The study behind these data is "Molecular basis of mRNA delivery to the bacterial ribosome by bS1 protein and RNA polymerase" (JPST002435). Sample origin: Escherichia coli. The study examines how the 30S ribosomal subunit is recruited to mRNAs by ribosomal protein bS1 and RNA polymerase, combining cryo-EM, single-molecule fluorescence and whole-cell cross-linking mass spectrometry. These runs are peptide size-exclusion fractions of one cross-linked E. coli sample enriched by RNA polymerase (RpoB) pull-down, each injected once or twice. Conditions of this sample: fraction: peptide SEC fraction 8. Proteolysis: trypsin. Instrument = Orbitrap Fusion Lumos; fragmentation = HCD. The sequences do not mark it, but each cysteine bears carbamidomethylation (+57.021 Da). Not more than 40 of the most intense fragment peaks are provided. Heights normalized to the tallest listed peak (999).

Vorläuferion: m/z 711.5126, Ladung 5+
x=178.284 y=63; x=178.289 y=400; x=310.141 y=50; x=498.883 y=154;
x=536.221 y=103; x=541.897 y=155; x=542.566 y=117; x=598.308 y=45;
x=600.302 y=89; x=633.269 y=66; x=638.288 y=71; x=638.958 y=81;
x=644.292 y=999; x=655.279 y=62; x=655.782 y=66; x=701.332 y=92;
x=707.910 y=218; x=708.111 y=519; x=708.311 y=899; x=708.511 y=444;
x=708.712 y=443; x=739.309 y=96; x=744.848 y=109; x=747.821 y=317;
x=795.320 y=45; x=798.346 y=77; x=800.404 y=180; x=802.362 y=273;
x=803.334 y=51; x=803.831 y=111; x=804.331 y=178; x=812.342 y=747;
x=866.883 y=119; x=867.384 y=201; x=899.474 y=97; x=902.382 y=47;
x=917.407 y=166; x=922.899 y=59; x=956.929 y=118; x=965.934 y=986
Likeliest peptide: RM[+15.9949]AEENKW[+31.9898]TDNAEPTEDSSDYHVTTSQHAR
P(correct): 35%
Close rivals: none found
Fragment annotation:
x=178.284 y=63 "?"; x=178.289 y=400 "?"; x=310.141 y=50 "?"; x=498.883 y=154 "b_12+++";
x=536.221 y=103 "?"; x=541.897 y=155 "b_13+++"; x=542.566 y=117 "?"; x=598.308 y=45 "y_5";
x=600.302 y=89 "y_10++"; x=633.269 y=66 "b_5"; x=638.288 y=71 "?"; x=638.958 y=81 "?";
x=644.292 y=999 "y_17+++"; x=655.279 y=62 "b_10++"; x=655.782 y=66 "b_10++ isotope"; x=701.332 y=92 "y_12++";
x=707.910 y=218 "precursor-H2O^5"; x=708.111 y=519 "precursor-NH3^5"; x=708.311 y=899 "precursor-NH3^5 isotope"; x=708.511 y=444 "precursor-NH3^5 2nd isotope";
x=708.712 y=443 "precursor-NH3^5 3rd isotope"; x=739.309 y=96 "b_12-NH3++"; x=744.848 y=109 "y_13++"; x=747.821 y=317 "b_12++";
x=795.320 y=45 "?"; x=798.346 y=77 "?"; x=800.404 y=180 "y_7"; x=802.362 y=273 "y_14++";
x=803.334 y=51 "b_13-H2O++"; x=803.831 y=111 "b_13-NH3++"; x=804.331 y=178 "b_13-NH3++ isotope"; x=812.342 y=747 "b_13++";
x=866.883 y=119 "y_15++"; x=867.384 y=201 "y_15++ isotope"; x=899.474 y=97 "y_8"; x=902.382 y=47 "b_15-H2O++";
x=917.407 y=166 "y_16++"; x=922.899 y=59 "?"; x=956.929 y=118 "y_17-H2O++"; x=965.934 y=986 "y_17++"